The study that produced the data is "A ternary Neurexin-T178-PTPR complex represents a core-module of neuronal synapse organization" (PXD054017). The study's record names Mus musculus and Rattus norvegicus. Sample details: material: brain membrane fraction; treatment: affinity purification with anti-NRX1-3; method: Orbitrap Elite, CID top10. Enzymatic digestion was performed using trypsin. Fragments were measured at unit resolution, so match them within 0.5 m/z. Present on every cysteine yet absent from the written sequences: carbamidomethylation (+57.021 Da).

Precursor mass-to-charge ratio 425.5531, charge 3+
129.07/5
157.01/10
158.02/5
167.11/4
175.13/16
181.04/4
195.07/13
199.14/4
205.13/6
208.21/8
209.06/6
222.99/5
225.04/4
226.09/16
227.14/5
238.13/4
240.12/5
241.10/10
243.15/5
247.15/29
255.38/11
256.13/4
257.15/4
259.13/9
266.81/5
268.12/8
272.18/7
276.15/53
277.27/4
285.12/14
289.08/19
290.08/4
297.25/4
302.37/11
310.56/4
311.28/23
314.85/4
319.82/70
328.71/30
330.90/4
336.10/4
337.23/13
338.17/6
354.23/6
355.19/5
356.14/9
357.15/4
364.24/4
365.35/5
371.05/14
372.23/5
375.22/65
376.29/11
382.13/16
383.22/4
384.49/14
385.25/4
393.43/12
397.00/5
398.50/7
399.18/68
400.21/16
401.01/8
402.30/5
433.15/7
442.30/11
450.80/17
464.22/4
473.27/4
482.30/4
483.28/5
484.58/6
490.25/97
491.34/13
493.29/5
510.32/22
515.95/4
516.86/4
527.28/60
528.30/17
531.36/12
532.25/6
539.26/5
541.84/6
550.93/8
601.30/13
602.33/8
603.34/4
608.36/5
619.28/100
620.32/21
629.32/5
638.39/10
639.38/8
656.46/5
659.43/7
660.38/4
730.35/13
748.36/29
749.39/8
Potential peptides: {"RQNKEEDVTR": "99%"}
Modified residues: none
Theoretical neutral mass: 1273.6375 Da
Residues whose order the peaks leave open: R1-Q2
Identified fragments:
a1 129.07
y1 175.13
y2-NH3 259.13
b2-NH3 268.12
y2 276.15
b2 285.12
b5-H2O++ 319.82
b5++ 328.71
y3 375.22
y3 isotope 376.29
b3-NH3 382.13
b3-NH3 isotope 383.22
b6++ 393.43
b3 399.18
b3 isotope 400.21
b7++ 450.80
y4 490.25
y4 isotope 491.34
b4 527.28
b4 isotope 528.30
y5-H2O 601.30
y5 619.28
y5 isotope 620.32
y6-H2O 730.35
y6 748.36
y6 isotope 749.39